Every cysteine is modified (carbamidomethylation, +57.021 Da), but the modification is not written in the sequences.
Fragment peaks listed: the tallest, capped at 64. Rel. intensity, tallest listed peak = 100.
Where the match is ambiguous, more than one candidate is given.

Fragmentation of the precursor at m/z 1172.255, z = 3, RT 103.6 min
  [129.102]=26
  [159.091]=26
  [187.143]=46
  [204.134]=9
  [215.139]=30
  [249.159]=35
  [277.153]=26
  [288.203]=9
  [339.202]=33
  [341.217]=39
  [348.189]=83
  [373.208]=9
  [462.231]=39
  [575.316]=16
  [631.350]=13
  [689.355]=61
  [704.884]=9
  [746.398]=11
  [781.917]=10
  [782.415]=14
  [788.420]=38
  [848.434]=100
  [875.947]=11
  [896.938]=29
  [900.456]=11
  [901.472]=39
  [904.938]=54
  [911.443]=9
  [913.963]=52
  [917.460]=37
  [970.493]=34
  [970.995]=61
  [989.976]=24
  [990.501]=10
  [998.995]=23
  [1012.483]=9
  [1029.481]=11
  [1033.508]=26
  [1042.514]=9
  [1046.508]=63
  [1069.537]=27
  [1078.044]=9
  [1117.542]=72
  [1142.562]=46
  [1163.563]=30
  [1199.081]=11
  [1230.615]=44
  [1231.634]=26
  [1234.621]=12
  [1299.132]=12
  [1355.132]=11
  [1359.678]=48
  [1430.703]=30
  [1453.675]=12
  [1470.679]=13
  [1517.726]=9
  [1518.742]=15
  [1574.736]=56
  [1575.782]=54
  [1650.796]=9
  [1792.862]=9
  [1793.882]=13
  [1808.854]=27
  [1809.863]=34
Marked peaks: y2 at 204.134 | y4 at 348.189 | y5 at 462.231 | y6 at 575.316 | y7 at 689.355 | y8 at 788.420 | y9 at 917.460 | y10 at 1046.508 | y11 at 1117.542 | y12 at 1230.615 | y13 at 1359.678 | y14 at 1430.703 | y15 at 1517.726 | y16 at 1574.736 | b2 at 215.139 | b4 at 373.208 | b12^2 at 631.350 | b13^2 at 704.884 | b16^2 at 848.434 | b17^2 at 913.963 | b18^2 at 970.493 | b19^2 at 998.995 | b20^2 at 1042.514 | b21^2 at 1078.044 | b22^2 at 1142.562 | b24^2 at 1234.621 | b25^2 at 1299.132 | y1-18 at 129.102 | y9-17 at 900.456 | y10-17 at 1029.481 | b14-18^2 at 746.398 | b15-18^2 at 781.917 | b15-17^2 at 782.415 | b17-17 at 1809.863 | b17-18^2 at 904.938 | b19-17^2 at 990.501 | b20-18^2 at 1033.508 | b21-17^2 at 1069.537 | b26-17^2 at 1355.132 | a2 at 187.143 | b18^2 iso1 at 970.995 | y15 iso1 at 1518.742
Suggested sequence: TIGTKPVAHIDQFTADMLGSAELAEEVNLNGSGK as its M+1 isotope
Confidence in the match: 0.90
PTMs: none
Formula: C151H245N41O53S
Backbone bonds with an ion: 20 of 33
From protein: T-complex protein 1 subunit delta (CCT4, P50991)
Order not shown by the fragments: T1-I2, G3-T4, K5-Q12, T14-D16, G31-S32, G33-K34

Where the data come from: The sample is from Homo sapiens. The digesting enzyme was trypsin. Note that fragmentation was by HCD.